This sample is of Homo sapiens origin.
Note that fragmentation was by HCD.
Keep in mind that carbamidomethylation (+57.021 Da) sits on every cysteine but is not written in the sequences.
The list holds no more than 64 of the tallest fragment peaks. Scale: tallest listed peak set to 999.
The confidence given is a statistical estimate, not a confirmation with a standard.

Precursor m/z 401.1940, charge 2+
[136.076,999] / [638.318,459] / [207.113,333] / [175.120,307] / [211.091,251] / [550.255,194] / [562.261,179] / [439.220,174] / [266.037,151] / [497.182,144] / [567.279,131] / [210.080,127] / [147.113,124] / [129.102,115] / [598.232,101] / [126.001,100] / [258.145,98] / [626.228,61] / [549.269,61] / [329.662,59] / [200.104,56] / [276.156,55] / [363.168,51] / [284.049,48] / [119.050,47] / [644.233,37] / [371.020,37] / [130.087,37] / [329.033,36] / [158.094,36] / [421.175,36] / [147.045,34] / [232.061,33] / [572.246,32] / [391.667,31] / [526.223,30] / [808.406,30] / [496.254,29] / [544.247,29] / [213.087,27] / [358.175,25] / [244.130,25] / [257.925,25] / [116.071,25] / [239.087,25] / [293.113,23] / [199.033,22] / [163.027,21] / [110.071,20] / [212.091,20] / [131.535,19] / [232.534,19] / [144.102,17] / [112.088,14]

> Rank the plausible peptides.
  YAQYEK, probability 99%

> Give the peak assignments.
- y1-H2O, 129.102
- y1-NH3, 130.087
- imm(Y), 136.076
- y1, 147.113
- int. AQ, 200.104
- a2, 207.113
- y2-H2O, 258.145
- y2, 276.156
- int. YE, 293.113
- b3, 363.168
- int. QYE, 421.175
- y3, 439.220
- y4-H2O, 549.269
- y4-NH3, 550.255
- y4, 567.279
- y5, 638.318